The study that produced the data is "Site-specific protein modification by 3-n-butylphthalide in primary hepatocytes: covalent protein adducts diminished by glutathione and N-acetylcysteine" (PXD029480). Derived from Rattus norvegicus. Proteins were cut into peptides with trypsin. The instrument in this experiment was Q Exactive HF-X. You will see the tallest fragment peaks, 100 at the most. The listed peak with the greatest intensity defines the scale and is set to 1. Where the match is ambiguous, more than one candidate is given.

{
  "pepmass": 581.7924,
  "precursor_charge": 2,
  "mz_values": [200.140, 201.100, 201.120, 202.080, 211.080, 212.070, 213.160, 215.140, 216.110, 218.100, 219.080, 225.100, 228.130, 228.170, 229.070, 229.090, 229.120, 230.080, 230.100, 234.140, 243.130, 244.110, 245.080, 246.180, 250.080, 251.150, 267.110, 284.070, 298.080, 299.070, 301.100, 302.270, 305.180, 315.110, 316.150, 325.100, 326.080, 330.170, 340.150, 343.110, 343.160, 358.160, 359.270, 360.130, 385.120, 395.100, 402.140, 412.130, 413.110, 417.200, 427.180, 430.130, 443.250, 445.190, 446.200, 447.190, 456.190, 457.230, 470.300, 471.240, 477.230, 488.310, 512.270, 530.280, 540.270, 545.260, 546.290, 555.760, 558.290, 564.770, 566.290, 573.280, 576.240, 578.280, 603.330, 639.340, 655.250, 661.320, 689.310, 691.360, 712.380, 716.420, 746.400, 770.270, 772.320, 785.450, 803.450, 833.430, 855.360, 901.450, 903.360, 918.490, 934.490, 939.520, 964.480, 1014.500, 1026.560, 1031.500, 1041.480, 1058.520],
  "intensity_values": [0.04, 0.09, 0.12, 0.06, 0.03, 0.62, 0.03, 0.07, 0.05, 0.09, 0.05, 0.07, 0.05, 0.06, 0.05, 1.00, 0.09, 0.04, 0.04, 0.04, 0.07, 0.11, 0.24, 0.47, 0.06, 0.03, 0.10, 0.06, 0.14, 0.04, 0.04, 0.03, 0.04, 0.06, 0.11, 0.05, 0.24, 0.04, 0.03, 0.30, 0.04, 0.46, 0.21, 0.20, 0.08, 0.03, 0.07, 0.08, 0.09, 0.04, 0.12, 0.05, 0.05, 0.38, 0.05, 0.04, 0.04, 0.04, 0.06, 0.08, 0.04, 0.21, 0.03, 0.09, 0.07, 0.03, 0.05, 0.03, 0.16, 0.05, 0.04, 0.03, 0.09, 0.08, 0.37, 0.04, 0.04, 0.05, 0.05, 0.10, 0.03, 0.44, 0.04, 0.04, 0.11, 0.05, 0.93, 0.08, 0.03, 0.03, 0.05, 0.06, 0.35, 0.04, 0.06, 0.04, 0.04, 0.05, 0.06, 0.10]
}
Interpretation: NNMSLDEIVK
ID confidence: secure, 99%
Competing matches: none
Chemical formula: C48H83N13O18S | Error: +0.2 ppm | Source protein: Carbamoyl-phosphate synthase [ammonia], mitochondrial (Cps1, P07756) | Protein positions: 860-869 | Cleavage: one end was not made by the enzyme | Order not fixed by the main ion series: V9-K10
Annotated peaks: 201.100 a2 | 211.080 b2-18 | 212.070 b2-17 | 213.160 internal IV | 219.080 internal MS | 228.170 y2-18 | 229.090 b2 | 229.120 internal LD | 246.180 y2 | 316.150 internal SLD | 340.150 internal LDE-18 | 343.110 b3-17 | 358.160 internal LDE | 359.270 y3 | 360.130 b3 | 445.190 internal SLDE | 447.190 internal MSLD | 457.230 internal DEIV | 470.300 y4-18 | 488.310 y4 | 573.280 prec-17^2 | 603.330 y5 | 716.420 y6 | 785.450 y7-18 | 803.450 y7 | 934.490 y8 | 1031.500 y9-17